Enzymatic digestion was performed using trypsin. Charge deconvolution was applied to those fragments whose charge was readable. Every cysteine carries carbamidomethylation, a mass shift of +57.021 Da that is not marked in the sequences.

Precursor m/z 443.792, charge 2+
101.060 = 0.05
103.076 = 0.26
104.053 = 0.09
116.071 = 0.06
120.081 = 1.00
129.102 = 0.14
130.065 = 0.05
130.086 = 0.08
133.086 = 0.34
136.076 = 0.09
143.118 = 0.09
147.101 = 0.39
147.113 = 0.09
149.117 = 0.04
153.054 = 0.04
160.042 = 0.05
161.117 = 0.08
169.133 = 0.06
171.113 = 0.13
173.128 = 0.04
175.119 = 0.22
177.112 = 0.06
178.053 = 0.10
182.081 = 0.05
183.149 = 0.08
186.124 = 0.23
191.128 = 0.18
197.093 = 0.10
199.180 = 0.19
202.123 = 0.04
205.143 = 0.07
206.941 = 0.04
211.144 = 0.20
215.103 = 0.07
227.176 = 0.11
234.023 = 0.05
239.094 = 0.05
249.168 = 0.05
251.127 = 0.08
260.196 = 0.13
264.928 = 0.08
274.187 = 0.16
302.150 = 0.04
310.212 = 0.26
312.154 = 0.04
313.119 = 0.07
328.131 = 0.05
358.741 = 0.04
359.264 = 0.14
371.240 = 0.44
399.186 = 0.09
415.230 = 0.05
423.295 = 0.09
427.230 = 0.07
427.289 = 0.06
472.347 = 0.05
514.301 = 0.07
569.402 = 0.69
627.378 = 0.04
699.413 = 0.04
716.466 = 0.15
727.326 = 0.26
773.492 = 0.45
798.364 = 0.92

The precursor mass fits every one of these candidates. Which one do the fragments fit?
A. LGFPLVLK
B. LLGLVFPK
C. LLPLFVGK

Choose A, LGFPLVLK.

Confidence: 0.99
Interpreted peaks:
120.081 immonium F
569.402 y5
773.492 y7
310.212 internal PLV
716.466 y6
359.264 y3
129.102 y1-H2O
260.196 y2
171.113 b2
147.113 y1
423.295 internal PLVL
143.118 a2
130.086 y1-NH3
472.347 y4
415.230 b4
358.741 y6^2+
302.150 internal GFP
627.378 b6